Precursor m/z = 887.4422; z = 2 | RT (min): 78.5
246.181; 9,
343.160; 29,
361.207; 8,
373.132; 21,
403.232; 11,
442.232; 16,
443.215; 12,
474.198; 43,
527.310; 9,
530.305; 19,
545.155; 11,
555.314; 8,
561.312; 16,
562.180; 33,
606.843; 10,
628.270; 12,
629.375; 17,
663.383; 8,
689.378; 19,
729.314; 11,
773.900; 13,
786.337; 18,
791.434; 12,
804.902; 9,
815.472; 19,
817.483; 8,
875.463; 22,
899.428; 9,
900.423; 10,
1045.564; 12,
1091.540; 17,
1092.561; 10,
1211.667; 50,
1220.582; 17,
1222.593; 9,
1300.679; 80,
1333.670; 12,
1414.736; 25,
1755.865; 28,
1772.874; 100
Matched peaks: {"1300.679": "y12", "474.198": "b4", "1414.736": "y13", "875.463": "y7", "689.378": "y6", "786.337": "b8", "561.312": "y5", "1045.564": "y9", "628.270": "b6", "729.314": "b7", "246.181": "y2", "899.428": "b9", "361.207": "y3"}
Proposed sequence: LDMNPGTGIWQSIDVK
Assignment confidence: 99%
PTMs: none; Molecular formula: C78H124N20O25S; Monoisotopic mass: 1772.8767 Da; Precursor mass error: -3.9 ppm; Explained intensity: 35%; Observed mass: 1772.870 Da

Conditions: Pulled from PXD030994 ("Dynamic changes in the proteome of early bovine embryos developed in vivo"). Organism(s): Bos taurus. The digesting enzyme was trypsin. The data come from timsTOF Pro.